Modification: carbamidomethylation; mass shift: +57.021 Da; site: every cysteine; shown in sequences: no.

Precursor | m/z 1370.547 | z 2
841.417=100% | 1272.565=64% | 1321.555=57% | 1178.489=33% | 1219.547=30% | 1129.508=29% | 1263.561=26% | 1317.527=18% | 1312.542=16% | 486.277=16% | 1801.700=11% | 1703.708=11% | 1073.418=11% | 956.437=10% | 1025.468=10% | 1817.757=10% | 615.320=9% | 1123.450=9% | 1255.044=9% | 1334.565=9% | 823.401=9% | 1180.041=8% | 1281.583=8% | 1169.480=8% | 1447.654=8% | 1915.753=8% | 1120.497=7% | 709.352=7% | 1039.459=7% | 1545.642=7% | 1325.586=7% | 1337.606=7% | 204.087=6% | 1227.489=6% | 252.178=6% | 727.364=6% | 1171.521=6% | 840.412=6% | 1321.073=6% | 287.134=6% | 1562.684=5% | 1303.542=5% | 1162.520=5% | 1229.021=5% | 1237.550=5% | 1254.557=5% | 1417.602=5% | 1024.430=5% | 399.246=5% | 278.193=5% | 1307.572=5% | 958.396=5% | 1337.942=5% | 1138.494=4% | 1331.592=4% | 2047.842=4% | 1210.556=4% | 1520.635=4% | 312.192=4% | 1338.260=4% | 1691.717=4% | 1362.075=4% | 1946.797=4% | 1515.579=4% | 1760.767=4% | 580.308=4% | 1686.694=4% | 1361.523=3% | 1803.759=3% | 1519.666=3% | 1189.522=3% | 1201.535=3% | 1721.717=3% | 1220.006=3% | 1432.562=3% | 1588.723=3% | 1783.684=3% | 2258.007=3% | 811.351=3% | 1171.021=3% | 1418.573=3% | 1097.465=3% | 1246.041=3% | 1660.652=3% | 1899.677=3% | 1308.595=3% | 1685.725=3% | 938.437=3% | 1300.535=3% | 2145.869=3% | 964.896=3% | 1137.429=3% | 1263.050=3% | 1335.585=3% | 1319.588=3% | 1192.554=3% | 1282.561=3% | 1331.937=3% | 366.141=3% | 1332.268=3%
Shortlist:
  GQTPLTEGS[+79.9663]EDLDGHS[+79.9663]DPEESFAR[+6.0201] | 0.98
Mods: phosphorylation on S9, phosphorylation on S16 and a heavy SILAC label on R24
Monoisotopic mass: 2739.0682 Da
Bond coverage: 13 of 23
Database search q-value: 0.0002
Protein: Reticulophagy regulator 3 (RETREG3, Q86VR2)
Protein's organism: Homo sapiens
Observed mass: 2739.079 Da
Order not shown by the fragments: G1-T3, P4-E7, G8-E10, G14-H15, P18-E19, A23-R24
Peak annotations:
y2: 252.178
b3: 287.134
internal TPL: 312.192
y3: 399.246
y4: 486.277
b6-H2O: 580.308
y5: 615.320
b7-H2O: 709.352
b7: 727.364
y7-H2O: 823.401
y7: 841.417
y8-H2O: 938.437
y8: 956.437
y9-H3PO4: 1025.468
y19-H3PO4(2+): 1073.418
b11-H3PO4: 1097.465
y9: 1123.450
y10-H3PO4: 1162.520
y21-H3PO4(2+): 1178.489
b12-H3PO4: 1210.556
y11-H3PO4: 1219.547
y21(2+): 1227.489
y22-H3PO4(2+): 1229.021
y11: 1317.527
precursor-H3PO4(2+): 1321.555
b13-H3PO4: 1325.586
y12-H3PO4: 1334.565
precursor-H2O(2+): 1361.523
y12: 1432.562
y13-H3PO4: 1447.654
b15-H3PO4: 1519.666
y13: 1545.642
y14-H3PO4: 1562.684
y14: 1660.652
y15-H3PO4: 1691.717
b17-H3PO4: 1801.700
b17: 1899.677
y17-H3PO4: 1915.753
y19-H3PO4: 2145.869

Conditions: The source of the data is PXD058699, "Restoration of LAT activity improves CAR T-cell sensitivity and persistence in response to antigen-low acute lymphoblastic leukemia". organism=Homo sapiens. Conditions of this sample: strain: Jurkat (CD22BBz CAR clone) co-incubated with NALM6; material: cells; time: 15 min co-incubation; extract: phosphopeptides (TiO2 and Fe-NTA enrichment); fraction: high pH fraction 11. Proteolytic enzyme: trypsin. Fragmentation by HCD; spectra measured on Q Exactive HF-X.